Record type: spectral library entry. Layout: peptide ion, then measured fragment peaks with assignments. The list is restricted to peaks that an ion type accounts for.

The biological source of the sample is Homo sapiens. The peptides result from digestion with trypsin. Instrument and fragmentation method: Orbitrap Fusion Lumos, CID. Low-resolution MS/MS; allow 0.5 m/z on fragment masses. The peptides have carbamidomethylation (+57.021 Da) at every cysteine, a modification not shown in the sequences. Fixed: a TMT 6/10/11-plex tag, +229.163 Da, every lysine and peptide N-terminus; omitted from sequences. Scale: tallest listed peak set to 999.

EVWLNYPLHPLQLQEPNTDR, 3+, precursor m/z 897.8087
458.20 45 b2
517.91 95 b6^2
602.33 296 y5
603.40 57 y5 iso1
644.51 57 b3
656.13 156 y11^2
691.66 601 b9^2
724.66 141 y12^2
757.45 98 b4
796.78 126 b11^2
829.77 190 y14^2
842.45 51 y7-17
859.36 108 y7
860.74 246 b12^2
871.50 251 b5
872.53 150 b5 iso1
917.44 94 b13^2
972.52 162 y8
973.53 87 y8 iso1
981.42 99 b14^2
1034.57 349 b6
1035.56 269 b6 iso1
1046.02 415 b15^2
1100.61 103 y9
1101.57 61 y9 iso1
1213.69 76 y10
1214.62 61 y10 iso1
1244.71 436 b8
1245.75 384 b8 iso1
1293.68 50 y11-17
1310.74 999 y11
1311.73 951 y11 iso1
1381.76 117 b9
1447.78 74 y12
1448.74 70 y12 iso1
Confidence: confident

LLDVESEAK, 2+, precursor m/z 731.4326
315.23 134 a1
343.25 260 b1
376.27 212 y1
447.36 280 y2
456.33 144 b2
571.39 999 b3
576.44 57 y3
646.38 42 y4-17
663.44 299 y4
670.47 152 b4
722.52 340 precursor-18^2
774.47 50 y5-18
792.41 229 y5
799.49 265 b5
886.53 71 b6
891.57 804 y6
892.59 45 y6 iso1
997.59 67 b7-18
1006.57 316 y7
1015.64 221 b7
1086.62 140 b8
1119.68 494 y8
Confidence: confident

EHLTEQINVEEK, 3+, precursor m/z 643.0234
376.34 237 y1
377.38 69 y1 iso1
420.22 41 b5^2
484.60 999 b6^2
496.32 50 b2
505.42 459 y2
506.38 160 y2 iso1
540.84 367 b7^2
597.83 452 b8^2
616.41 87 y3-18
634.38 796 y3
635.42 372 y3 iso1
710.45 61 b4
712.25 589 b10^2
733.48 235 y4
734.47 135 y4 iso1
830.48 63 y5-17
831.50 39 y5-17 iso1
839.47 76 b5
847.50 348 y5
960.64 45 y6
967.57 61 b6
1080.58 56 b7
Confidence: confident